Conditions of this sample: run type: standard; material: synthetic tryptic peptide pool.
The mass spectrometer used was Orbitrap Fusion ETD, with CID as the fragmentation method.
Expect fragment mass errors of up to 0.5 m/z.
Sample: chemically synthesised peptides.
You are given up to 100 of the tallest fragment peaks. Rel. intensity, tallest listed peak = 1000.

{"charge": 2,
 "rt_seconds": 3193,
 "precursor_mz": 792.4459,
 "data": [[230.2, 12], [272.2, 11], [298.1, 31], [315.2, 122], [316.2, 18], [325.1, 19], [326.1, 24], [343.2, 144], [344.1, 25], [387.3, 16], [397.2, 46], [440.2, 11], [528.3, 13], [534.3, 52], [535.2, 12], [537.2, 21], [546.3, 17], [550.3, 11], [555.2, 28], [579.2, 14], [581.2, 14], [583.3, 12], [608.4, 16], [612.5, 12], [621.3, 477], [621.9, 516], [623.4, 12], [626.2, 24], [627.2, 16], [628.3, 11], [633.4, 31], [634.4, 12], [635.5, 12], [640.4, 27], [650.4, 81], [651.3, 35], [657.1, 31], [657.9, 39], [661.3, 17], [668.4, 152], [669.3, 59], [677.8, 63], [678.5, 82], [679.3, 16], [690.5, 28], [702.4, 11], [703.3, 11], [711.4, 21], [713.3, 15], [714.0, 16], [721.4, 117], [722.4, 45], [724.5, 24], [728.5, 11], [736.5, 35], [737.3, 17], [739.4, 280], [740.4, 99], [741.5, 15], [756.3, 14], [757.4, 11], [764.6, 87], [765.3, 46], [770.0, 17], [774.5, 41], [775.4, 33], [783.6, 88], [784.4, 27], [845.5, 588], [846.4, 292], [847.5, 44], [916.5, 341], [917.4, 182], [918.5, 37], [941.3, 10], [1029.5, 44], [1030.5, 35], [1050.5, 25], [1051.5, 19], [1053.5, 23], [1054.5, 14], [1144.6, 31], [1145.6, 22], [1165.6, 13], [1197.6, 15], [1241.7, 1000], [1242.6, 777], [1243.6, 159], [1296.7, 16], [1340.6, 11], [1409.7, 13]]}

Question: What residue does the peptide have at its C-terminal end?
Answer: Arginine, i.e. R.

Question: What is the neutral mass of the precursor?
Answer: With 1.00728 as the proton mass, (m/z − 1.00728) × 2 = 1582.877 Da.

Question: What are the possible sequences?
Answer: ASALPDLAPDVFVLR, 99%

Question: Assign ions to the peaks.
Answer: 315.2 (a4); 326.1 (b4-NH3); 343.2 (b4); 534.3 (y4); 535.2 (y4 isotope); 537.2 (b6-H2O); 555.2 (b6); 621.3 (y11++); 633.4 (y5); 634.4 (y5 isotope); 640.4 (a7); 650.4 (b7-H2O); 668.4 (b7); 669.3 (b7 isotope); 677.8 (y12++); 711.4 (a8); 721.4 (b8-H2O); 739.4 (b8); 740.4 (b8 isotope); 783.6 (precursor-H2O++); 845.5 (y7); 846.4 (y7 isotope); 916.5 (y8); 917.4 (y8 isotope); 1029.5 (y9); 1030.5 (y9 isotope); 1050.5 (b11); 1051.5 (b11 isotope); 1144.6 (y10); 1145.6 (y10 isotope); 1241.7 (y11); 1242.6 (y11 isotope)

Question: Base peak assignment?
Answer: It is y11 at m/z 1241.7: the last 11 residues (PDLAPDVFVLR), charge 1+.

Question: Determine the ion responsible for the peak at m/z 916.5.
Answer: m/z 916.5 represents y8, namely the last 8 residues (APDVFVLR), charge 1+.

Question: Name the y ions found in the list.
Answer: y4, y5, y7, y8, y9, y10, y11 and y12.

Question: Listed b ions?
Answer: b4, b6, b7, b8 and b11.